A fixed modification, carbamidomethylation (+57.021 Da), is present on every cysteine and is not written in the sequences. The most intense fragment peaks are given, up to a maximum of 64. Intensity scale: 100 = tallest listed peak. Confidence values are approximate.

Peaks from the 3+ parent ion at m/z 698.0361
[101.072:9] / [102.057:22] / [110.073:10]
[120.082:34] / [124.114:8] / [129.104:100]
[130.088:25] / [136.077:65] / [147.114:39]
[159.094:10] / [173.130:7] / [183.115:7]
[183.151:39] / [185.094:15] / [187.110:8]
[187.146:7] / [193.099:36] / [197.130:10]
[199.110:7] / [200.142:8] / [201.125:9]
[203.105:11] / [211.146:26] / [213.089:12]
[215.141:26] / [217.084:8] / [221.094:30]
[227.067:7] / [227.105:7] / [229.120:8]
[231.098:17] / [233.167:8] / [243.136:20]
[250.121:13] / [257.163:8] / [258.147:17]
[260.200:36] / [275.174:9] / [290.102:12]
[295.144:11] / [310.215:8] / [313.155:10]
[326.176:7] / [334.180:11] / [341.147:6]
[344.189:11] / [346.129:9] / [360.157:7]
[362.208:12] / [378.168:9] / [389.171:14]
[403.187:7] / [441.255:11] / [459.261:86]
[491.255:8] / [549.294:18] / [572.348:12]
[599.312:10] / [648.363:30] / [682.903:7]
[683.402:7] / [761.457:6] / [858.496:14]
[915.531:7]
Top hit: unknown
Measured neutral mass: 2091.086 Da

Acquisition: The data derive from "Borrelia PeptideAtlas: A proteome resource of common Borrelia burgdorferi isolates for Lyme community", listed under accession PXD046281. The analysed material came from Borreliella burgdorferi. Conditions of this sample: strain: B31; time: stationary phase; method: Q Exactive.